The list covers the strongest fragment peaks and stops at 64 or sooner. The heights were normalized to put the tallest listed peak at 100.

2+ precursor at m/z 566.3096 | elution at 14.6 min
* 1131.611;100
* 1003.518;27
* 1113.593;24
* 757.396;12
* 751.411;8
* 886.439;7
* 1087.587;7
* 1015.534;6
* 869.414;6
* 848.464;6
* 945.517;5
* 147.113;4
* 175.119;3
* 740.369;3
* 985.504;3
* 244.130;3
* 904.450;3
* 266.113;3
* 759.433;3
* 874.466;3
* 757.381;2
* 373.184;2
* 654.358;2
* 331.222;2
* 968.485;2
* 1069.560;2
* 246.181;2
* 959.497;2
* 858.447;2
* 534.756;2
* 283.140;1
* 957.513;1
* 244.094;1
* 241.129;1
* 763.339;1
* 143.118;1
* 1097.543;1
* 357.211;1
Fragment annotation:
precursor: 1131.611
b6: 757.396
b7: 886.439
b7-NH3: 869.414
y1: 147.113
b6-NH3: 740.369
b8: 985.504
y6: 759.433
y7: 874.466
b3: 373.184
b8-NH3: 968.485
y2: 246.181
a7: 858.447
a8: 957.513
b2-NH3: 241.129
y3-H2O: 357.211
Putative peptide: TRDRLDEVK
Conf.: 0.99
Theoretical neutral mass: 1130.6044 Da
Error: +0.2 ppm
Share of listed intensity explained: 57%
Backbone bonds with an ion: 5 of 8
Protein: Apolipoprotein E (APOE, P02649)
Organism: Homo sapiens

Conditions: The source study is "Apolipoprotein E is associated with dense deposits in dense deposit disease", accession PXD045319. Species sampled: Homo sapiens. Recorded for this sample: material: laser-microdissected glomeruli (FFPE kidney biopsy); clinical group: C3 glomerulonephritis. The peptides come from proteins digested with trypsin.